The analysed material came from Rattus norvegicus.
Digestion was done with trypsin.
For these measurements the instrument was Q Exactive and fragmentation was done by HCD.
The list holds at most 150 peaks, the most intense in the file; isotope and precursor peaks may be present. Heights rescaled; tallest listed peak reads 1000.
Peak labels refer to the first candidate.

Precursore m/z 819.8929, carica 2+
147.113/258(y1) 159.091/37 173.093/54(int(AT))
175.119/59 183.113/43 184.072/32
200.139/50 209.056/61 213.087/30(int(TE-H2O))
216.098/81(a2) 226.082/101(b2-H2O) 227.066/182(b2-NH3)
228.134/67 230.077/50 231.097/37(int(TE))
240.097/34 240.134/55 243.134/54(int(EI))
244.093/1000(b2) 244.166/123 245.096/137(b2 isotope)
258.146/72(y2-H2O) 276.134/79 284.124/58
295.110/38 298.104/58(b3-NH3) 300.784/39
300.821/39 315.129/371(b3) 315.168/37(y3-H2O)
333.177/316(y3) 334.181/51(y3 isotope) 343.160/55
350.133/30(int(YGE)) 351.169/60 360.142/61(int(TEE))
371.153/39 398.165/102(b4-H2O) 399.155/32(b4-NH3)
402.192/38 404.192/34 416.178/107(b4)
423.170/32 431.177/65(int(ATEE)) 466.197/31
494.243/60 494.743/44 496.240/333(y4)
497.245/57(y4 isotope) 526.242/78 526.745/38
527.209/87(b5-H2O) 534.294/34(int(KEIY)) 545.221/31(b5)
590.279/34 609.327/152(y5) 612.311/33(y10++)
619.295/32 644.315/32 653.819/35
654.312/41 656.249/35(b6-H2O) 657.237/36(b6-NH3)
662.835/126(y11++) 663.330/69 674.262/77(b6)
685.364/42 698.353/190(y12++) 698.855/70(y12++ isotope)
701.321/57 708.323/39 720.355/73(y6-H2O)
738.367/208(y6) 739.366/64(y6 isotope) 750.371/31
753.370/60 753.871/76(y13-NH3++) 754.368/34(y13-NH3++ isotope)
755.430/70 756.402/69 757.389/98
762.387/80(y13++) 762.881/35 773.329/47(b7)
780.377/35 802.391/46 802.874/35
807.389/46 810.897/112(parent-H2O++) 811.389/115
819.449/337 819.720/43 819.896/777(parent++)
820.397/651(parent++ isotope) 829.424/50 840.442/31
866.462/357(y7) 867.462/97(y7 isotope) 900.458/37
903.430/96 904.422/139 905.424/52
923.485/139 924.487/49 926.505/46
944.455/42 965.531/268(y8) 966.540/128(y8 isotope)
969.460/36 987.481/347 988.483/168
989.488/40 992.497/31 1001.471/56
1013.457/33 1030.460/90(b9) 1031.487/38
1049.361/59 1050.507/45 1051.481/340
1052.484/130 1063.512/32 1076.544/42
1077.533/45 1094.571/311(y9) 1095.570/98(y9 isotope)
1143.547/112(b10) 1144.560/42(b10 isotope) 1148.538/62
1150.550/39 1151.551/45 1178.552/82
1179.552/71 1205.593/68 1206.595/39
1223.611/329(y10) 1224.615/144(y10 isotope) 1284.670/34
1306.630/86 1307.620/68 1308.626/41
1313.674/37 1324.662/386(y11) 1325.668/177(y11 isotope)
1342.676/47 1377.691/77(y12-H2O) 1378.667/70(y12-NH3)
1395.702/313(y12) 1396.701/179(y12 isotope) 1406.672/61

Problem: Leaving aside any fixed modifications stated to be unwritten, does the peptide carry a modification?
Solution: No reportable modification.

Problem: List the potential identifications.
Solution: DQATEEVKEIYGEK 99%

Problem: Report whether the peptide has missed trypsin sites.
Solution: missed=1; after K8.

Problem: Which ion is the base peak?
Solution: m/z 244.093 is b2: the first 2 residues (DQ), charge 1+.

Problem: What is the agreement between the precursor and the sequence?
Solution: Referenced to the computed m/z of 819.8965, the error is -4.4 ppm.

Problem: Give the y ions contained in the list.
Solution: y1, y3, y4, y5, y6, y7, y8, y9, y10, y11, y12 and y13.